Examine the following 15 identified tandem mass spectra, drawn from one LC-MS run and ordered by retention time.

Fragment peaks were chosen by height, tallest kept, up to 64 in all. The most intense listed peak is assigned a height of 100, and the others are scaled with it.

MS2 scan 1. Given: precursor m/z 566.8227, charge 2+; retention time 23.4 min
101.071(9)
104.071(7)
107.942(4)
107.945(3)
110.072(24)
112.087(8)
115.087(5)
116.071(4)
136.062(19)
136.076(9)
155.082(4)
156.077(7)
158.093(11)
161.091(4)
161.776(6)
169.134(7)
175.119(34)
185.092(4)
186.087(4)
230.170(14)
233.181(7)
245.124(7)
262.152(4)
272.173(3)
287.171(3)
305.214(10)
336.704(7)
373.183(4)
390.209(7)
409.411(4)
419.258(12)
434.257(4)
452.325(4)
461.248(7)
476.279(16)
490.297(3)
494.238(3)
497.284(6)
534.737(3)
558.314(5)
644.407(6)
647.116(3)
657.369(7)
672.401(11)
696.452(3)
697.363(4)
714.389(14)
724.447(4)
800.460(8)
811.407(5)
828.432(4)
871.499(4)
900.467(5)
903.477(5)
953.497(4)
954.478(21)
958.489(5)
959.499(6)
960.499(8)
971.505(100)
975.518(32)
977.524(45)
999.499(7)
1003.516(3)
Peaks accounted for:
mz,ion
175.119,y1
262.152,y2
390.209,y4
461.248,y5
657.369,y7
714.389,y8
419.258,b1
476.279,b2
672.401,b4
800.460,b6
871.499,b7
158.093,y1-NH3
245.124,y2-NH3
373.183,y4-NH3
697.363,y8-NH3
644.407,a4
558.314,parent-NH3 2+
112.087,Imm-R-NH3
305.214,cleaved tag
Interpretation: [+304.2071]-NGPVAGASR, probability 0.99
Molecular formula: C41[13C]7H82N14[15N]2O15
Share of listed intensity explained: 29%
Observed mass: 1131.631 Da
Specificity: one end was not made by the enzyme

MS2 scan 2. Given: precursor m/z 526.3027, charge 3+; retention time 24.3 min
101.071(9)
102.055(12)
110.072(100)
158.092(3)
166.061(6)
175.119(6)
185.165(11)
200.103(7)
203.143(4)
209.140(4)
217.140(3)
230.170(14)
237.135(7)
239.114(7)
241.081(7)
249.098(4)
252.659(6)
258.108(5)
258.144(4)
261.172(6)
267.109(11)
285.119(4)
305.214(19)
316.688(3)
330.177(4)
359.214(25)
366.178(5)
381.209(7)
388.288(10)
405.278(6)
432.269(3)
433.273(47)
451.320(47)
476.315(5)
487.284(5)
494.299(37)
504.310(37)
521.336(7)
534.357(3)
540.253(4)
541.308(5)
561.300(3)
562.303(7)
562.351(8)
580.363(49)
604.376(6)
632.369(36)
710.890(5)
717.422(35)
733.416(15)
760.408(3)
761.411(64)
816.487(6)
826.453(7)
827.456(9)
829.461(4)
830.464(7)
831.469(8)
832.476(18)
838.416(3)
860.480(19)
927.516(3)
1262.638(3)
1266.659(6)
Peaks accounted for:
mz,ion
451.320,y1
580.363,y2
717.422,y3
359.214,y3 2+
816.487,y4
433.273,b1
504.310,b2
632.369,b3
761.411,b4
860.480,b5
562.351,y2-H2O
927.516,y5-H2O
487.284,b2-NH3
405.278,a1
476.315,a2
604.376,a3
733.416,a4
200.103,int. AQ
209.140,int. VH-CO
237.135,int. VH
239.114,int. HE-CO
249.098,int. HE-H2O
258.108,int. QE
267.109,int. HE
366.178,int. EVH
101.071,Imm-Q
102.055,Imm-E
110.072,Imm-H
305.214,cleaved tag
Interpretation: [+304.2071]-QAQEVHEK[+304.2071], probability 0.99
Molecular formula: C56[13C]14H115N15[15N]4O21
Share of listed intensity explained: 71%
Observed mass: 1575.886 Da
Specificity: one end was not made by the enzyme

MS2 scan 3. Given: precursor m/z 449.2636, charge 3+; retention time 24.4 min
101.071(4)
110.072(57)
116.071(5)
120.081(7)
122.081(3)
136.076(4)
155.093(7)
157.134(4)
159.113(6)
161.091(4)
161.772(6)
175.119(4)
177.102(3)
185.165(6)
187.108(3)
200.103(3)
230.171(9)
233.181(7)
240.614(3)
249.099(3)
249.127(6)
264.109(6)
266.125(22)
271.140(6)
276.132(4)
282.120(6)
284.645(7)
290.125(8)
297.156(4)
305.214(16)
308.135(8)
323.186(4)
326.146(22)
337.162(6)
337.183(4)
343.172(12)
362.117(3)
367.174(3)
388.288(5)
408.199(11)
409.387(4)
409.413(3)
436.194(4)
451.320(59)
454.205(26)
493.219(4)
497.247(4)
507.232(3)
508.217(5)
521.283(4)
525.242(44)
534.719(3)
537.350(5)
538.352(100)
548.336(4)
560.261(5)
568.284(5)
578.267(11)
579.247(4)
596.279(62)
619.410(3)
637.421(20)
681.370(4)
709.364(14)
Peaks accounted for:
mz,ion
451.320,y1
538.352,y2
637.421,y3
326.146,b3
454.205,b4
525.242,b5
596.279,b6
709.364,b7
619.410,y3-H2O
308.135,b3-H2O
436.194,b4-H2O
507.232,b5-H2O
508.217,b5-NH3
578.267,b6-H2O
579.247,b6-NH3
161.091,a2
497.247,a5
568.284,a6
681.370,a7
159.113,int. VS-CO
187.108,int. VS
200.103,int. QA
266.125,int. HQ
271.140,int. QAA
337.162,int. HQA
367.174,int. THQ
408.199,int. HQAA
101.071,Imm-Q
110.072,Imm-H
305.214,cleaved tag
Interpretation: STHQAAIVSK[+304.2071], probability 0.99
Molecular formula: C52[13C]7H101N15[15N]2O18
Share of listed intensity explained: 76%
Observed mass: 1344.769 Da

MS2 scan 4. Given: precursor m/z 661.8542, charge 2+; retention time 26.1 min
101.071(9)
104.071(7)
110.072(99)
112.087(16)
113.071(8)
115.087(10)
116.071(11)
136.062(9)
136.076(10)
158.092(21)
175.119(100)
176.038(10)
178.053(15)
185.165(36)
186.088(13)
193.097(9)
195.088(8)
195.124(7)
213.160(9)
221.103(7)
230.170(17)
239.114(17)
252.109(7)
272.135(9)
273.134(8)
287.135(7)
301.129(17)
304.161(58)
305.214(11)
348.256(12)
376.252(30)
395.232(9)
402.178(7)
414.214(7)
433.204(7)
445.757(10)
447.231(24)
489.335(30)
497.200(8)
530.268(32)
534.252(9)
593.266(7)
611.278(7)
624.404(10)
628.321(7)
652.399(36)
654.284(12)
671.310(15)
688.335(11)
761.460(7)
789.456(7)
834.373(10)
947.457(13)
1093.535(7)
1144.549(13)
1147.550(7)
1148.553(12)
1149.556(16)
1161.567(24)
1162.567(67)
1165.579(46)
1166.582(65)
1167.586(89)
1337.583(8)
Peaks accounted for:
mz,ion
175.119,y1
304.161,y2
433.204,y3
534.252,y4
671.310,y5
834.373,y6
947.457,y7
376.252,b1
489.335,b2
652.399,b3
789.456,b4
395.232,b4 2+
445.757,b5 2+
158.092,y1-NH3
287.135,y2-NH3
654.284,y5-NH3
348.256,a1
624.404,a3
761.460,a4
221.103,int. HT-H2O
239.114,int. HT
273.134,int. YH-CO
301.129,int. YH
402.178,int. YHT
414.214,int. LYH
497.200,int. HTEE
110.072,Imm-H
112.087,Imm-R-NH3
136.076,Imm-Y
305.214,cleaved tag
Interpretation: [+304.2071]-ALYHTEER, probability 0.99
Molecular formula: C52[13C]7H92N14[15N]2O18
Share of listed intensity explained: 49%
Observed mass: 1321.694 Da
Specificity: one end was not made by the enzyme

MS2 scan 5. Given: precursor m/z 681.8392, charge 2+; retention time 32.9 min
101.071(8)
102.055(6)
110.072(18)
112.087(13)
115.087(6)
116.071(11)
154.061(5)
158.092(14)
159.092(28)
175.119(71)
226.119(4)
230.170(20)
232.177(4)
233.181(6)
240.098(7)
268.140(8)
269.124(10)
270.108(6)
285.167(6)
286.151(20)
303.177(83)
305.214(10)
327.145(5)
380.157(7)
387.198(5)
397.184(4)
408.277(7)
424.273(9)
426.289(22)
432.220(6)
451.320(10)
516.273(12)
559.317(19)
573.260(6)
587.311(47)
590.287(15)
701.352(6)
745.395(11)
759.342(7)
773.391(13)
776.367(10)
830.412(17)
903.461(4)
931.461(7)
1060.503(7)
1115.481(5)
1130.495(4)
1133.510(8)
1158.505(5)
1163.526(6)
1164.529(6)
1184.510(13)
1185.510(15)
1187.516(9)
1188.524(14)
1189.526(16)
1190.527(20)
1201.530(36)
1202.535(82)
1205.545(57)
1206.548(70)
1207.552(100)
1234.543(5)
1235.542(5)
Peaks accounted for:
mz,ion
175.119,y1
303.177,y2
432.220,y3
590.287,y5
776.367,y6
516.273,b3
587.311,b4
773.391,b5
830.412,b6
931.461,b7
1060.503,b8
158.092,y1-NH3
285.167,y2-H2O
286.151,y2-NH3
573.260,y5-NH3
759.342,y6-NH3
559.317,a4
745.395,a5
903.461,a7
101.071,Imm-Q
102.055,Imm-E
112.087,Imm-R-NH3
159.092,Imm-W
305.214,cleaved tag
Interpretation: [+304.2071]-D[-18.0106]GGAWGTEQR, probability 0.85
Molecular formula: C52[13C]7H88N16[15N]2O19
Share of listed intensity explained: 40%
Observed mass: 1361.664 Da

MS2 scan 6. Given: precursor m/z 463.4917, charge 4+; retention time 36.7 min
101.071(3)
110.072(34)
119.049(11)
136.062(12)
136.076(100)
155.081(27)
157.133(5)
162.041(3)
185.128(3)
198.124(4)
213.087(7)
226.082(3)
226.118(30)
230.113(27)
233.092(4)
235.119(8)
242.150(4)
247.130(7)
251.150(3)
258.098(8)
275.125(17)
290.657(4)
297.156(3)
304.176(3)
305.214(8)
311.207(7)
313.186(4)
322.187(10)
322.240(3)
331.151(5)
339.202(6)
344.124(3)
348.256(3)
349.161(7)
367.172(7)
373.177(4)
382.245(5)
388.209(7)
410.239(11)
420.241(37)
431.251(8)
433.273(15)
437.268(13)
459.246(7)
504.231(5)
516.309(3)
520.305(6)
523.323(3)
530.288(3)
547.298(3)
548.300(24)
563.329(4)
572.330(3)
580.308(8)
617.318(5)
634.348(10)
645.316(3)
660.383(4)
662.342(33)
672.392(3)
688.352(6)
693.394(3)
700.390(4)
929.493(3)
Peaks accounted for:
mz,ion
230.113,y2
367.172,y3
504.231,y4
617.318,y5
688.352,y6
929.493,y9
420.241,b1
548.300,b2
662.342,b3
213.087,y2-NH3
349.161,y3-H2O
530.288,b2-H2O
645.316,b3-NH3
520.305,a2
634.348,a3
155.081,int. PG
157.133,int. AI-CO
185.128,int. AI
226.118,int. PGA
235.119,int. HP
242.150,int. GAI
247.130,int. HH-CO
251.150,int. IH
275.125,int. HH
313.186,int. GAIA
322.187,int. AIH
339.202,int. PGAI
388.209,int. IHH
410.239,int. PGAIA
459.246,int. AIHH
523.323,int. PGAIAI
101.071,Imm-Q
110.072,Imm-H
136.076,Imm-Y
305.214,cleaved tag
Interpretation: [+304.2071]-DQNYPGAIAIHHPN, probability 0.99
Molecular formula: C76[13C]7H124N22[15N]2O24
Share of listed intensity explained: 76%
Observed mass: 1849.938 Da
Specificity: one end was not made by the enzyme

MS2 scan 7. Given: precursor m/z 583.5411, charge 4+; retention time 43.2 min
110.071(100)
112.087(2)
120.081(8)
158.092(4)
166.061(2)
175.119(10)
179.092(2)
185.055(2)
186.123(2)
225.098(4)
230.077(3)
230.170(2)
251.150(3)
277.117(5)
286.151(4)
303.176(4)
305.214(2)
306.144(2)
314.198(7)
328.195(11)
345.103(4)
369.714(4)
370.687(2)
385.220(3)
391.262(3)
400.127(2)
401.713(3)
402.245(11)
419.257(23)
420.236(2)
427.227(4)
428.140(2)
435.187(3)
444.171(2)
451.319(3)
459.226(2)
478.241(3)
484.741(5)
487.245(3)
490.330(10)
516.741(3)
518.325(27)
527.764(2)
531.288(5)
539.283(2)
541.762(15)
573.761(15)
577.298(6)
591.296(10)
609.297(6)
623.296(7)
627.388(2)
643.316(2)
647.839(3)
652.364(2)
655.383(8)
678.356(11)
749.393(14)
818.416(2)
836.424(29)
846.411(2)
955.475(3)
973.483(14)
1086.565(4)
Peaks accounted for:
mz,ion
175.119,y1
303.176,y3
402.245,y4
531.288,y5
678.356,y6
749.393,y7
836.424,y8
973.483,y9
487.245,y9 2+
1086.565,y10
419.257,b1
518.325,b2
655.383,b3
328.195,b3 2+
401.713,b4 2+
459.226,b5 2+
516.741,b6 2+
573.761,b7 2+
623.296,b8 2+
158.092,y1-NH3
286.151,y3-NH3
385.220,y4-NH3
818.416,y8-H2O
955.475,y9-H2O
478.241,y9-H2O 2+
391.262,a1
490.330,a2
627.388,a3
225.098,int. HS
230.077,int. DN
251.150,int. LH
277.117,int. FE
306.144,int. SAF
345.103,int. N[+0.9840]DN
400.127,int. HM[+15.9949]N[+0.9840]
435.187,int. SAFE
444.171,int. N[+0.9840]DNV
110.071,Imm-H
112.087,Imm-R-NH3
120.081,Imm-F
305.214,cleaved tag
Interpretation: [+304.2071]-NVHM[+15.9949]N[+0.9840]DNVLHSAFEVGAR, probability 0.95
Molecular formula: C93[13C]7H156N28[15N]2O32S
Share of listed intensity explained: 81%
Observed mass: 2330.135 Da

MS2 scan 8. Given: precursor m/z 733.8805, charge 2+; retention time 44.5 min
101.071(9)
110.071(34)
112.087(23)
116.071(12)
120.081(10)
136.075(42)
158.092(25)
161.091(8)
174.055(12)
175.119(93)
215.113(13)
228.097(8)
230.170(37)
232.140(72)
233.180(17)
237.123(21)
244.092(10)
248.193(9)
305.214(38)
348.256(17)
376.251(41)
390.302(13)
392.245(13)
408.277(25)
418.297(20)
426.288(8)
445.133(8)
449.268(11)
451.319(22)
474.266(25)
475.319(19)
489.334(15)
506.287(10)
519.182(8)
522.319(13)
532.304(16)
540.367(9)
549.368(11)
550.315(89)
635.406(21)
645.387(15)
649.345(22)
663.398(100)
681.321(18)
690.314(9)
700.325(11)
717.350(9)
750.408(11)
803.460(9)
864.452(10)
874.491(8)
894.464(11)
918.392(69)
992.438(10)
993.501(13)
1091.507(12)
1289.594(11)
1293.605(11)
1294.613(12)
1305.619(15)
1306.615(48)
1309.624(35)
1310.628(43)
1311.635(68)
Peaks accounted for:
mz,ion
175.119,y1
232.140,y2
474.266,y4
717.350,y6
992.438,y8
1091.507,y9
376.251,b1
475.319,b2
750.408,b4
864.452,b5
993.501,b6
158.092,y1-NH3
215.113,y2-NH3
700.325,y6-NH3
918.392,y7-NH3
348.256,a1
519.182,int. GW[+31.9898]NE
112.087,Imm-R-NH3
305.214,cleaved tag
Interpretation: [+304.2071]-AVGW[+31.9898]NELEGR, probability 0.90
Molecular formula: C57[13C]7H100N16[15N]2O21
Share of listed intensity explained: 35%
Observed mass: 1465.746 Da

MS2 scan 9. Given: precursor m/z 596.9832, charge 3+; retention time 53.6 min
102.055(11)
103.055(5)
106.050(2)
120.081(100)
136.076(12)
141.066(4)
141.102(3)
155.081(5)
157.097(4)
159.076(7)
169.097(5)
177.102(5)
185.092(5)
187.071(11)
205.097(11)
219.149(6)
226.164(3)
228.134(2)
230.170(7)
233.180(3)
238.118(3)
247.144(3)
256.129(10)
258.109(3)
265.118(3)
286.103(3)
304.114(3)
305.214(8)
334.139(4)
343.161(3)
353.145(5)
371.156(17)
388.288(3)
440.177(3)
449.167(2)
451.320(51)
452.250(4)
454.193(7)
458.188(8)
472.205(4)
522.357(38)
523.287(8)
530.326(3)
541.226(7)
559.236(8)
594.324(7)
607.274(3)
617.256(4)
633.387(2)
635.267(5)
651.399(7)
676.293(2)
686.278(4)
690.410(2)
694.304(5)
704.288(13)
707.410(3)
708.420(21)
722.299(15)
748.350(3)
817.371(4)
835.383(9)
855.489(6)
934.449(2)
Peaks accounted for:
mz,ion
451.320,y1
226.164,y1 2+
522.357,y2
651.399,y3
708.420,y4
855.489,y5
185.092,b2
256.129,b3
343.161,b4
458.188,b5
559.236,b6
722.299,b7
835.383,b8
934.449,b9
633.387,y3-H2O
690.410,y4-H2O
238.118,b3-H2O
440.177,b5-H2O
541.226,b6-H2O
704.288,b7-H2O
817.371,b8-H2O
157.097,a2
228.134,a3
694.304,a7
141.066,int. AS-H2O
141.102,int. PA-CO
159.076,int. AS
169.097,int. PA
177.102,int. FG-CO
187.071,int. GE
205.097,int. FG
219.149,int. VF-CO
247.144,int. VF
258.109,int. GEA
265.118,int. TY
286.103,int. SDT-H2O
304.114,int. SDT
334.139,int. FGE
371.156,int. PASD
472.205,int. PASDT
523.287,int. YIVF
635.267,int. PASDTY
102.055,Imm-E
120.081,Imm-F
136.076,Imm-Y
305.214,cleaved tag
Interpretation: SPASDTYIVFGEAK[+304.2071], probability 0.99
Molecular formula: C75[13C]7H126N16[15N]2O26
Share of listed intensity explained: 87%
Observed mass: 1787.928 Da

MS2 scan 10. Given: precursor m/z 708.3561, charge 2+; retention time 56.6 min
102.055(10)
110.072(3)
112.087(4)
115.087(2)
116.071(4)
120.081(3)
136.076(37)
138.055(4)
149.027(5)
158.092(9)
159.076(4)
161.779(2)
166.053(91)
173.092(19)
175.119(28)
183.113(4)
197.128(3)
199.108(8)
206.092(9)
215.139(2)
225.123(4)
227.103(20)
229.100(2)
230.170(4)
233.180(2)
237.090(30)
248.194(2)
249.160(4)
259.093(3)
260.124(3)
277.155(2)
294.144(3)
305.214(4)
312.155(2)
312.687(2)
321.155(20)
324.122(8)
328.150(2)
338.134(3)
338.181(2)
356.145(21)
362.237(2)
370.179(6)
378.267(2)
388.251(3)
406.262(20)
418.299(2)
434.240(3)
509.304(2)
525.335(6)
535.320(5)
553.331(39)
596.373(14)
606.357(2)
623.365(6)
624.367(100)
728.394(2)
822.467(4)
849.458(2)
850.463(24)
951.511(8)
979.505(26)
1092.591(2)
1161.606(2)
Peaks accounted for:
mz,ion
166.053,y1
237.090,y2
324.122,y3
406.262,b1
553.331,b2
624.367,b3
850.463,b5
979.505,b6
1092.591,b7
173.092,y2-CH4SO
260.124,y3-CH4SO
535.320,b2-H2O
606.357,b3-H2O
1161.606,b8-H2O
378.267,a1
525.335,a2
596.373,a3
822.467,a5
951.511,a6
159.076,int. SA
199.108,int. PE-CO
227.103,int. PE
259.093,int. EE
338.134,int. PEE-H2O
356.145,int. PEE
102.055,Imm-E
120.081,Imm-F
305.214,cleaved tag
Interpretation: [+304.2071]-TFAPEEISAM[+15.9949], probability 0.99
Molecular formula: C56[13C]7H99N11[15N]2O21S
Share of listed intensity explained: 71%
Observed mass: 1414.698 Da
Specificity: one end was not made by the enzyme

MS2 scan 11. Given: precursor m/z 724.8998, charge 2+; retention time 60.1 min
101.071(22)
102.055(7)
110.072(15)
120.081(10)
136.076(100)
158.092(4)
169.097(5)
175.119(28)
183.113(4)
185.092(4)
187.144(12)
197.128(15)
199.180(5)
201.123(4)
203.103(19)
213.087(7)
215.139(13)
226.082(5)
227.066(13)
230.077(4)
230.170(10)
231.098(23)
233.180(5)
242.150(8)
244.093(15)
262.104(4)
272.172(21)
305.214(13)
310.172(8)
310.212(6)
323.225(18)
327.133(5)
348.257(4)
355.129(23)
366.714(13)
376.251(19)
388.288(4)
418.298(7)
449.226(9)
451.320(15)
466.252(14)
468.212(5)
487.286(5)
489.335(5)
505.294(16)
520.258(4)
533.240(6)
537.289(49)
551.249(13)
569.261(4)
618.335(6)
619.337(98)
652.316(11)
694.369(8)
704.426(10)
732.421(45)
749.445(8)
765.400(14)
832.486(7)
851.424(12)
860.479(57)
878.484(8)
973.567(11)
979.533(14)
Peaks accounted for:
mz,ion
262.104,y2
376.251,b1
505.294,b2
619.337,b3
732.421,b4
860.479,b5
973.567,b6
244.093,y2-H2O
487.286,b2-H2O
348.257,a1
704.426,a4
832.486,a5
101.071,Imm-Q
102.055,Imm-E
305.214,cleaved tag
Interpretation: [+304.2071]-AENLQLLTEN, probability 0.99
Molecular formula: C56[13C]7H106N14[15N]2O22
Share of listed intensity explained: 35%
Observed mass: 1447.785 Da
Specificity: one end was not made by the enzyme

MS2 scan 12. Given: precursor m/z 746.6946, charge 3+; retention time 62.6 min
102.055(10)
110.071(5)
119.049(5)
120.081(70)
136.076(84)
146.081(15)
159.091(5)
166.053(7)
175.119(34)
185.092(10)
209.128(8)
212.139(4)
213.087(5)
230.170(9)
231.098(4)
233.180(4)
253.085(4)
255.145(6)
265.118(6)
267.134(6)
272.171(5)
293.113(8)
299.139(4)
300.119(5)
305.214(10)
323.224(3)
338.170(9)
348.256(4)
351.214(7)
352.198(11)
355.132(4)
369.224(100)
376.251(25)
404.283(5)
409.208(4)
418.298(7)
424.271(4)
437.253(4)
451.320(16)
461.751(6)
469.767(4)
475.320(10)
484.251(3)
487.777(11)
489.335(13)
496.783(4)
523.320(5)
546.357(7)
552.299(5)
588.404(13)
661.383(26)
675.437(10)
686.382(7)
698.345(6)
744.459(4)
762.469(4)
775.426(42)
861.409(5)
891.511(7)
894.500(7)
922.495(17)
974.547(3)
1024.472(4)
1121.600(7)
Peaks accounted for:
mz,ion
175.119,y1
272.171,y2
369.224,y3
484.251,y4
698.345,y6
861.409,y7
1024.472,y8
376.251,b1
489.335,b2
546.357,b3
661.383,b4
775.426,b5
922.495,b6
255.145,y2-NH3
351.214,y3-H2O
352.198,y3-NH3
348.256,a1
894.500,a6
185.092,int. DP-CO
213.087,int. DP
265.118,int. YE-CO
293.113,int. YE
102.055,Imm-E
120.081,Imm-F
136.076,Imm-Y
305.214,cleaved tag
Interpretation: [+304.2071]-ALGN[+0.9840]NFYEYYVDDPPR, probability 0.98
Molecular formula: C97[13C]7H145N21[15N]2O32
Share of listed intensity explained: 69%
Observed mass: 2237.062 Da

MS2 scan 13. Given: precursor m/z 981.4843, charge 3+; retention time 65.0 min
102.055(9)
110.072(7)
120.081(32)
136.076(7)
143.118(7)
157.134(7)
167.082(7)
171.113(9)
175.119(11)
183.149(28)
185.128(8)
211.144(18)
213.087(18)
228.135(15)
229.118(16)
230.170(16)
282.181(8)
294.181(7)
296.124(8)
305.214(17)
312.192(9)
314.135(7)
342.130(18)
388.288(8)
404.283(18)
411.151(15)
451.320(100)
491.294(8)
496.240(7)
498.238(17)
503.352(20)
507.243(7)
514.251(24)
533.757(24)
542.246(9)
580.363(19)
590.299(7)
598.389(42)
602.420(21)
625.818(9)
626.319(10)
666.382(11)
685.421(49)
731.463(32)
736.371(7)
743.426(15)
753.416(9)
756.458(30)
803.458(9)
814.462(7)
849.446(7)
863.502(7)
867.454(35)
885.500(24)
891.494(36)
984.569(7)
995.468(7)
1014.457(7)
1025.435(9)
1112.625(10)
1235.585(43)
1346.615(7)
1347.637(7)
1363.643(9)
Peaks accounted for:
mz,ion
175.119,y1
736.371,y6
1235.585,y10
1363.643,y11
404.283,b1
503.352,b2
602.420,b3
731.463,b4
891.494,b5
1346.615,y11-NH3
863.502,a5
342.130,int. PDE
102.055,Imm-E
120.081,Imm-F
305.214,cleaved tag
Interpretation: [+304.2071]-VVVEC[+57.0215]PDESFIQPIC[+57.0215]ENATFQR, probability 0.90
Molecular formula: C122[13C]7H201N31[15N]2O41S2
Share of listed intensity explained: 28%
Observed mass: 2941.431 Da
Specificity: one end was not made by the enzyme

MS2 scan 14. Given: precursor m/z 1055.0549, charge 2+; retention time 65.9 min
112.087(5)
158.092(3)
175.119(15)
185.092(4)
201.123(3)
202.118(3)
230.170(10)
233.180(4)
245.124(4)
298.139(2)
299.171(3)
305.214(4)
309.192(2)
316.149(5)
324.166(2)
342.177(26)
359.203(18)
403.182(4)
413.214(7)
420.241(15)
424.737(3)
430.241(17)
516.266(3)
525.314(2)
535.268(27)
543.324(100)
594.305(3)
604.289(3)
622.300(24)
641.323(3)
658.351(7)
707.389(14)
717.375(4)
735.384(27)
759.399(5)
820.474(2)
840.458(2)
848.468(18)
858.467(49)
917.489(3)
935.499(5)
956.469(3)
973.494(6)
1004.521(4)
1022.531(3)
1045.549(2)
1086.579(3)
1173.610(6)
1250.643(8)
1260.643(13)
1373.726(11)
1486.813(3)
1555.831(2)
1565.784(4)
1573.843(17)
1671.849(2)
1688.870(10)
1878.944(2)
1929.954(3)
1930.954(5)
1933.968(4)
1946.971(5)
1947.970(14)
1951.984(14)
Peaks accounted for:
mz,ion
175.119,y1
359.203,y3
430.241,y4
543.324,y5
658.351,y6
759.399,y7
858.467,y8
973.494,y9
1086.579,y10
1173.610,y11
1260.643,y12
1373.726,y13
1486.813,y14
1573.843,y15
1688.870,y16
420.241,b1
535.268,b2
622.300,b3
735.384,b4
848.468,b5
935.499,b6
1022.531,b7
1250.643,b9
1565.784,b12
158.092,y1-NH3
245.124,y2-NH3
342.177,y3-NH3
413.214,y4-NH3
525.314,y5-H2O
641.323,y6-NH3
840.458,y8-H2O
956.469,y9-NH3
1555.831,y15-H2O
1671.849,y16-NH3
604.289,b3-H2O
717.375,b4-H2O
917.489,b6-H2O
1004.521,b7-H2O
594.305,a3
707.389,a4
820.474,a5
1045.549,parent-H2O 2+
185.092,int. PS
201.123,int. SI
298.139,int. DSI-H2O
316.149,int. DSI
403.182,int. SSLD
112.087,Imm-R-NH3
305.214,cleaved tag
Interpretation: [+304.2071]-DDSIISSLDVTDIAPSR selected as M+1, probability 0.99
Molecular formula: C83[13C]7H151N21[15N]2O34
Share of listed intensity explained: 87%
Observed mass: 2108.095 Da (M+1 peak)

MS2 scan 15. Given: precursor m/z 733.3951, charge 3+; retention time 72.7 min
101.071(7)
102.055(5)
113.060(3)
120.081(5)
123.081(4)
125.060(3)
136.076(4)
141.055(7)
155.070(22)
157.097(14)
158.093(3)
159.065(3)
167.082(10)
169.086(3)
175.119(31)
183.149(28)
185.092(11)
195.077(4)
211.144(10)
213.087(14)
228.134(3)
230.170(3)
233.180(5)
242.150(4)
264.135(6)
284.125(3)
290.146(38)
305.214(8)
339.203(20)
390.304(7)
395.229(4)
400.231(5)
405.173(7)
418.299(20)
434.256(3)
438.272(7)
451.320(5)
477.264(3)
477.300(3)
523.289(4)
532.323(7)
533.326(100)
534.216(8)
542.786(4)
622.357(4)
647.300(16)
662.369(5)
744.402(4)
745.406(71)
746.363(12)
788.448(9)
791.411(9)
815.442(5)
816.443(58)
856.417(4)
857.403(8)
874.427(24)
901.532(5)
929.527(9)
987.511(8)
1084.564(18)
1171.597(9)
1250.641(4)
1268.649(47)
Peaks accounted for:
mz,ion
175.119,y1
290.146,y2
405.173,y3
534.216,y4
647.300,y5
746.363,y6
874.427,y7
987.511,y8
1084.564,y9
542.786,y9 2+
1171.597,y10
1268.649,y11
418.299,b1
533.326,b2
745.406,b4
816.443,b5
929.527,b6
158.093,y1-NH3
856.417,y7-H2O
857.403,y7-NH3
1250.641,y11-H2O
390.304,a1
788.448,a5
901.532,a6
157.097,int. PS-CO
167.082,int. PS-H2O
183.149,int. IP-CO
185.092,int. PS
211.144,int. IP
213.087,int. DP
228.134,int. QV
242.150,int. IQ
284.125,int. PDA
339.203,int. PIQ
395.229,int. IPSP
438.272,int. PIQV
523.289,int. PSPIQ
622.357,int. PSPIQV
101.071,Imm-Q
102.055,Imm-E
305.214,cleaved tag
Interpretation: [+304.2071]-LDPDAIPSPIQVIEDDR selected as M+1, probability 0.99
Molecular formula: C90[13C]7H158N22[15N]2O33
Share of listed intensity explained: 85%
Observed mass: 2197.163 Da (M+1 peak)

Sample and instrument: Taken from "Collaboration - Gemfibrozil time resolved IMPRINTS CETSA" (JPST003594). Sample origin: Homo sapiens. Proteins were proteolysed with trypsin. Fragmentation: HCD; instrument: Q Exactive.